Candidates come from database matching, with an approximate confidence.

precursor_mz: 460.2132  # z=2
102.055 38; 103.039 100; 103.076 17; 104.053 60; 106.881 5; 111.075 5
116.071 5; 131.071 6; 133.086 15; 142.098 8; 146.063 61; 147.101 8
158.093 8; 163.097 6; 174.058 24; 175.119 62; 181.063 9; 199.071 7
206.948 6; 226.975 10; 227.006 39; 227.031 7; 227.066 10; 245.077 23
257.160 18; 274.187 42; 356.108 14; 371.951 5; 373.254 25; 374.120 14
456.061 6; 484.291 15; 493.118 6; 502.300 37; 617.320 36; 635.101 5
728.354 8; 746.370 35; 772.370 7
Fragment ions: y1+ (175.119), a1+ (146.063), imm M (104.053), y2+ (274.187), imm E (102.055), y4+ (502.300), y5+ (617.320), y6+ (746.370), y3+ (373.254), b1+ (174.058), int(ED) (245.077), y2-NH3+ (257.160), y4-H2O+ (484.291), int(EDE-H2O) (356.108), int(EDE) (374.120), int(ED-H2O) (227.066), y6-H2O+ (728.354), y1-NH3+ (158.093)
Possible peptides:
1. (ac)-MEDEVVR 99%
Molecular formula: C37H62N10O15S
Theoretical neutral mass: 918.4117 Da
Precursor error: +0.2 ppm
Cleavages seen: 6 of 6
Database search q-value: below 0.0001
Protein match: Transcription elongation factor A protein 1 (TCEA1, P23193)
Taxon: Homo sapiens
Observed mass: 918.412 Da
Order not fixed by the main ion series: none

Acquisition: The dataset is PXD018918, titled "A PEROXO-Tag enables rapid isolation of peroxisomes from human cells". Organism of origin: Homo sapiens. Peptides were generated by digestion with trypsin. Measurements were performed with Q Exactive HF-X as the instrument.